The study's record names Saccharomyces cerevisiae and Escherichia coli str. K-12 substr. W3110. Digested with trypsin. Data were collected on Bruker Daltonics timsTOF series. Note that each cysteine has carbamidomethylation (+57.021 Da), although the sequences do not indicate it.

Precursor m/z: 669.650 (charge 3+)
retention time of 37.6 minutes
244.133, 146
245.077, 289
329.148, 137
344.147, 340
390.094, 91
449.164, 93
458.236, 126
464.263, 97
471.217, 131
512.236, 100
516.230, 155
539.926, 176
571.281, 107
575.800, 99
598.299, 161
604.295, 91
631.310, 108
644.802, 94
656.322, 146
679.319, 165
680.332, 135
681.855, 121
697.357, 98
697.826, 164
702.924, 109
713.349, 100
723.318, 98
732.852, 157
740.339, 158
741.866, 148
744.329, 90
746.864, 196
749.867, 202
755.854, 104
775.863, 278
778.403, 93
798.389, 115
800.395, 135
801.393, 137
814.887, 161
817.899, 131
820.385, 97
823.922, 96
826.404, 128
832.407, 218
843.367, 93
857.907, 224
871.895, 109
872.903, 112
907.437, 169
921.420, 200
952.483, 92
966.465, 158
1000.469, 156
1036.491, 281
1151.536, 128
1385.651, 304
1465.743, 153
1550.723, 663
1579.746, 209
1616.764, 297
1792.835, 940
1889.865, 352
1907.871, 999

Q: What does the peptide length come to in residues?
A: The peptide has 17 residues.

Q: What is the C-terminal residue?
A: Phenylalanine [F].

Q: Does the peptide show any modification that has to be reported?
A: No.

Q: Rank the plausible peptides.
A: VDEIATDVDKTPHAWYF
Reliability: almost certain, 99%
Alternatives: -

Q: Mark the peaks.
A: y(2) (329.15); y(5) (723.32); y(6) (820.39); y(7) (921.42); y(12)²⁺ (740.34); y(13) (1550.72); y(13)²⁺ (775.86); y(14)²⁺ (832.41); y(15) (1792.84); y(16) (1907.87); b(3) (344.15); b(7) (744.33); b(14)²⁺ (746.86); y(16)-H2O (1889.87)

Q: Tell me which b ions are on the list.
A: b3, b7 and b14.

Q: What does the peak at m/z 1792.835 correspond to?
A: The m/z 1792.835 peak is y(15), meaning the last 15 residues (EIATDVDKTPHAWYF), charge 1+.